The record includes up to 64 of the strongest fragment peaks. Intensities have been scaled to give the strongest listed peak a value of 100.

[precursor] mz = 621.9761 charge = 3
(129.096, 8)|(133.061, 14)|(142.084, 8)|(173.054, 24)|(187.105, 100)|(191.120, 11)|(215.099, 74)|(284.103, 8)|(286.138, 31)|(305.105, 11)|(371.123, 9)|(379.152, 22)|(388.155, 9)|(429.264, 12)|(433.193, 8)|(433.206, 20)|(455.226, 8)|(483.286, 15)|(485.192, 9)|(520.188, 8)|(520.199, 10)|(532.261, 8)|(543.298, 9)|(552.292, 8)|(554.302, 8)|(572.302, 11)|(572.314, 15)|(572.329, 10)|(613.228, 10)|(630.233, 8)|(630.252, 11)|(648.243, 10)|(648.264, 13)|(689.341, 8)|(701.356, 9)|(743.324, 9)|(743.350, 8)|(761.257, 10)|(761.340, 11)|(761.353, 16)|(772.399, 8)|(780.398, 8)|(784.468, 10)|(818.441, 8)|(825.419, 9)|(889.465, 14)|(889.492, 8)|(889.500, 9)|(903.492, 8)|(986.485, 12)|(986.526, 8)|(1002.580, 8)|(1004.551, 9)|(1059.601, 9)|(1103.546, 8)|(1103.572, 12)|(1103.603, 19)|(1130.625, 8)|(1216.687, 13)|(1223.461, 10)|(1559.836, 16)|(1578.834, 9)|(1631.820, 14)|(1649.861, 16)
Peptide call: DVAFVKDQTVIQNTDGN (high, 99%)
Molecular formula: C79H126N22O30
Theoretical neutral mass: 1862.9010 Da
Intensity explained: 55%
Backbone bonds with an ion: 10 of 16
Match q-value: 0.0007
Source protein: Serotransferrin (TF, Q29443)
Labelled peaks:
y1: 133.061
y2-NH3: 173.054
a2: 187.105
b2: 215.099
b3: 286.138
y3: 305.105
y4-H2O: 388.155
b4: 433.206
y5: 520.199
b5: 532.261
b10-H2O++: 543.298
b10++: 552.292
y6-H2O: 630.252
y6: 648.264
y7-H2O: 743.324
y7: 761.340
b14++: 780.398
y15++: 825.419
b8: 903.492
b9-H2O: 986.485
b10: 1103.572
b11: 1216.687
b14: 1559.836
y14: 1578.834
y15-H2O: 1631.820
y15: 1649.861

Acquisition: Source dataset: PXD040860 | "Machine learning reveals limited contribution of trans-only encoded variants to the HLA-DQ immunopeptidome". Sample source (organism): Homo sapiens. Sample conditions: run type: fraction series; strain: IHW09031; material: HLA-homozygous B lymphoblastoid cells; medium: RPMI with 15% fetal bovine serum and sodium pyruvate; extract: HLA-DQ-bound peptides (SPVL3 antibody affinity eluate); fraction: RP-HPLC fraction 19. No enzymatic digestion preceded the measurement of these peptides. Measurements were performed with TripleTOF 5600 as the instrument.